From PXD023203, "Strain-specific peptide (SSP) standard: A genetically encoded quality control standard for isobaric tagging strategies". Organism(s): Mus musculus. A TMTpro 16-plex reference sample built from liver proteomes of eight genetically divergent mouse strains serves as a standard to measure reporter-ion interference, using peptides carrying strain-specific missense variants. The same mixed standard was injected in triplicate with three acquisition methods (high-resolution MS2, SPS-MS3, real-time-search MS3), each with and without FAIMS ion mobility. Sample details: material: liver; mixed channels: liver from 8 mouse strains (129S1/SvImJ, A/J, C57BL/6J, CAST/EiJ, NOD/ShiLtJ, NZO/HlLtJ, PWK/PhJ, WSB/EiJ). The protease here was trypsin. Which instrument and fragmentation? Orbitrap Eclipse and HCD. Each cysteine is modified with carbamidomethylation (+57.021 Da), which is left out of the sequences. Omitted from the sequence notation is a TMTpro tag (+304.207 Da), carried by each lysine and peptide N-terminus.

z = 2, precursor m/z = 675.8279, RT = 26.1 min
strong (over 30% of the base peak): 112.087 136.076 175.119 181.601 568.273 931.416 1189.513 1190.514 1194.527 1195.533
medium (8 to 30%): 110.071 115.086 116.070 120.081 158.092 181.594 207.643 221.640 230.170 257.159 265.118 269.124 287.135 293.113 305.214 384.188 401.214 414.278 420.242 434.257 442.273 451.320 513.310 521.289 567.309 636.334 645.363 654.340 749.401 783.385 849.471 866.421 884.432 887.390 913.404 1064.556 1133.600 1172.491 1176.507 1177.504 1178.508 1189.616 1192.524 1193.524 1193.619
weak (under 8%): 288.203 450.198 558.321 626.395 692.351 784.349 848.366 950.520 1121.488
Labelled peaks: R-NH3 immonium at 112.09, F immonium at 120.08, Y immonium at 136.08, y1-NH3 at 158.09, y1 at 175.12, y2-NH3 at 287.14, cleaved tag at 305.21, b1 at 420.24, y3-NH3 at 450.20, b2 at 567.31, y4 at 568.27, b3-H2O at 636.33, b3 at 654.34, b4 at 783.39, y6 at 784.35, b5-H2O at 866.42, b5 at 884.43, y7-H2O at 913.40, y7 at 931.42
Putative peptide: DFSETYER - almost certain, 99%
Mods: only the fixed ones
Formula: C53[13C]7H88N12[15N]2O21
Explained intensity: 42%
Cleavages seen: 6 of 7
Protein: Protein HEXIM1 (Hexim1, Q8R409)
Residues: 263-270
Residues the ladder does not order: Y6-E7